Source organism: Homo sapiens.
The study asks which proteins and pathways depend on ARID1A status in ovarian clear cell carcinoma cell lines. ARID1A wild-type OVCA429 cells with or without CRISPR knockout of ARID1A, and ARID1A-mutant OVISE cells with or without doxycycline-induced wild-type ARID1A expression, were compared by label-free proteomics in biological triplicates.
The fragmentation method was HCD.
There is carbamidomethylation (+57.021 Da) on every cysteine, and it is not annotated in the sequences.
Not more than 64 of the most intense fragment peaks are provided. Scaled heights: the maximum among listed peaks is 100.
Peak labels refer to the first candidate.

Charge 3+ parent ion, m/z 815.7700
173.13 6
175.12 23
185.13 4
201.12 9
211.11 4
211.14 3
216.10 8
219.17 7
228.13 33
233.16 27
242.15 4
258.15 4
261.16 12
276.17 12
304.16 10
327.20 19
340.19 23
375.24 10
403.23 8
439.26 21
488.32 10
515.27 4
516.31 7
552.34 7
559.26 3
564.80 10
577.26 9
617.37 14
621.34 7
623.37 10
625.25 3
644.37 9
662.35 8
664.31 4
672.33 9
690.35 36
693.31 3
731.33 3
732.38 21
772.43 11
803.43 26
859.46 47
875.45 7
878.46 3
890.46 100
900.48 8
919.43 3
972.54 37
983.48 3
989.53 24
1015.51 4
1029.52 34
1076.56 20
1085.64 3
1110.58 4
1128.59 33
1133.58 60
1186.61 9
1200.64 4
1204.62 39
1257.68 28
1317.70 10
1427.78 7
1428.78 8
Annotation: 175.12 (y1 +R); 276.17 (y2 +T); 375.24 (y3 +V); 488.32 (y4 +L); 617.37 (y5 +E); 732.38 (y6 +D); 803.43 (y7 +A); 890.46 (y8 +S); 989.53 (y9 +V); 1076.56 (y10 +S); 1133.58 (y11 +G); 1204.62 (y12 +A); 1317.70 (y13 +I); 261.16 (b2 +FI); 577.26 (b6); 690.35 (b7 +I); 900.48 (b9 +PL); 1029.52 (b10 +E); 1128.59 (b11 +V); 1186.61 (y12-H2O); 559.26 (b6-H2O); 1110.58 (b11-H2O); 233.16 (a2); 662.35 (a7); 173.13 (internal-VT-CO); 185.13 (internal-IA); 201.12 (internal-VT); 211.14 (internal-IP); 216.10 (internal-AGS); 242.15 (internal-IAG); 258.15 (internal-SGI); 340.19 (internal-PLE); 439.26 (internal-PLEV); 552.34 (internal-PLEVI); 623.37 (internal-PLEVIA)
Ranking:
  FIGDSGIPLEVIAGSVSADELVTR: 99%
Calculated monoisotopic mass: 2444.2799 Da
Error: +3.4 ppm
Matched intensity: 68%
Protein: UBX domain-containing protein 4 (UBXN4, Q92575)
Protein positions: 82-105
Organism: Homo sapiens
Order not shown by the fragments: F1-I2, G3-G6, P8-L9